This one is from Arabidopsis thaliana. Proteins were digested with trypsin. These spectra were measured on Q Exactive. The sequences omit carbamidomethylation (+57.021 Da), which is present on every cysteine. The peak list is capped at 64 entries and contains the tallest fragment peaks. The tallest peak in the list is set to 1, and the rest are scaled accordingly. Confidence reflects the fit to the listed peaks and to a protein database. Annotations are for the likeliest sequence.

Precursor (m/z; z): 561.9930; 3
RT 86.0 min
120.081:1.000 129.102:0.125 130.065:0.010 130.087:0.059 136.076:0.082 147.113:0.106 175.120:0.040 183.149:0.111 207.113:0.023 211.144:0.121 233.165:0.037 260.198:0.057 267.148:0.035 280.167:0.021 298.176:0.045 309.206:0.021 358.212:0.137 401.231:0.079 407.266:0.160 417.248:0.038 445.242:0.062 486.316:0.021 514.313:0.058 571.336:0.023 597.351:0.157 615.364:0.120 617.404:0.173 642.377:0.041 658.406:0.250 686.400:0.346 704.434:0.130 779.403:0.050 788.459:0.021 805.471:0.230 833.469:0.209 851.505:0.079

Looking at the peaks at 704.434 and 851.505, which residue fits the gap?
The match is phenylalanine (F): gap 147.071, residue mass 147.068.

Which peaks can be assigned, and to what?
147.113 -> y1 +K, 260.198 -> y2 +L, 407.266 -> y3 +F, 617.404 -> y5 +PI, 309.206 -> y5²⁺, 704.434 -> y6 +S, 851.505 -> y7 +F, 642.377 -> y11²⁺, 401.231 -> b3 +RPF, 514.313 -> b4 +L, 615.364 -> b5 +T, 686.400 -> b6 +A, 833.469 -> b7 +F, 129.102 -> y1-H2O, 130.087 -> y1-NH3, 417.248 -> y7-H2O²⁺, 597.351 -> b5-H2O, 658.406 -> a6, 805.471 -> a7, 183.149 -> PI-CO internal, 211.144 -> PI internal, 280.167 -> SPI-H2O internal, 298.176 -> SPI internal, 358.212 -> PFL internal, 445.242 -> FSPI internal, 120.081 -> Imm-F

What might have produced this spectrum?
  RPFLTAFFSPIFLK | very high

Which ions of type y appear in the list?
y1, y2, y3, y5, y6, y7 and y11.